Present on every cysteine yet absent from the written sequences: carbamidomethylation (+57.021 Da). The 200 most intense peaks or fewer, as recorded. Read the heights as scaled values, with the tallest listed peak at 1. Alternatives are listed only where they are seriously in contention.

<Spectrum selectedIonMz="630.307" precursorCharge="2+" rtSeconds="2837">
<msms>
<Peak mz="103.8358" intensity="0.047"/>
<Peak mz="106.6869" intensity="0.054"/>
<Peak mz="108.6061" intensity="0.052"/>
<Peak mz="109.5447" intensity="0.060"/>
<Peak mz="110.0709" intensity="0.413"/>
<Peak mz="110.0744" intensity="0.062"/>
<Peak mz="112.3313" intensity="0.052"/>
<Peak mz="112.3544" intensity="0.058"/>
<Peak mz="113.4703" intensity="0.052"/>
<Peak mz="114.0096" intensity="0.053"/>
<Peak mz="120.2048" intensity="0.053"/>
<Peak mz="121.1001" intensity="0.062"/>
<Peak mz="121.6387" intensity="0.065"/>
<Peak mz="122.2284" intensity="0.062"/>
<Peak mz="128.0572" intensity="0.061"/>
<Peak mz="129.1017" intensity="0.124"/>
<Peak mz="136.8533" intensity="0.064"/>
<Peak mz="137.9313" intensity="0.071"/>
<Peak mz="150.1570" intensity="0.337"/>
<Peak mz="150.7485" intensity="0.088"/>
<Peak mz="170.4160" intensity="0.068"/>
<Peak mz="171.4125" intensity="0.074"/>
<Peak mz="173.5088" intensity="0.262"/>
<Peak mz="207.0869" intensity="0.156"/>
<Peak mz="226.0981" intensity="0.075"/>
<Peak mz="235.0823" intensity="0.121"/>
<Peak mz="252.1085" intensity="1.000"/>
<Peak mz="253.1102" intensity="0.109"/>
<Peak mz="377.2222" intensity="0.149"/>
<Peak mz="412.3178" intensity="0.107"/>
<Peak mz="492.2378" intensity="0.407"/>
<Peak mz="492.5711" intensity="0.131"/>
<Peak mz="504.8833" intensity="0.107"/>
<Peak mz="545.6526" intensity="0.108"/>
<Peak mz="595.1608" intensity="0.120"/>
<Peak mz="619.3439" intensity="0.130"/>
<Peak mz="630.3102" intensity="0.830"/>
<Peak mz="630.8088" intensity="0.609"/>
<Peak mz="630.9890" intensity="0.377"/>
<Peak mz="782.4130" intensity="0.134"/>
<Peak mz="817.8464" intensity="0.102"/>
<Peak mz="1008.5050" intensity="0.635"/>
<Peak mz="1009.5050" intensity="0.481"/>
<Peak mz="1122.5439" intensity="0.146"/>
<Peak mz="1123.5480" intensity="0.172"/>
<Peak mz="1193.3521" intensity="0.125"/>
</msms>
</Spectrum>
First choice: HNPEYLEVMK (prob. 0.99)
Monoisotopic mass: 1258.6016 Da; Bonds covered: 5 of 9; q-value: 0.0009; Protein match: Lipocalin/cytosolic fatty-acid binding domain-containing protein (LOC100050100, A0A9L0RPN5); Position in protein: 51-60; Organism: Equus caballus; Cleavage: one end was not made by the enzyme
Annotation:
110.0709 H immonium
129.1017 y1-H2O
235.0823 b2-NH3
252.1085 b2
253.1102 b2 iso1
377.2222 y3
619.3439 y5
630.3102 precursor++
630.8088 precursor++ iso1
782.4130 y6
1008.5050 y8
1009.5050 y8 iso1
1122.5439 y9
1123.5480 y9 iso1

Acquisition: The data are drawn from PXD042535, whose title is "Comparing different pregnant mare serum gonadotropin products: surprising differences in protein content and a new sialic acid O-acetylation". The biological source of the sample is Equus caballus. The sample: material: pregnant mare serum gonadotropin product; product: company C. Protein digestion was performed with trypsin. Mass spectrometer used: Q Exactive.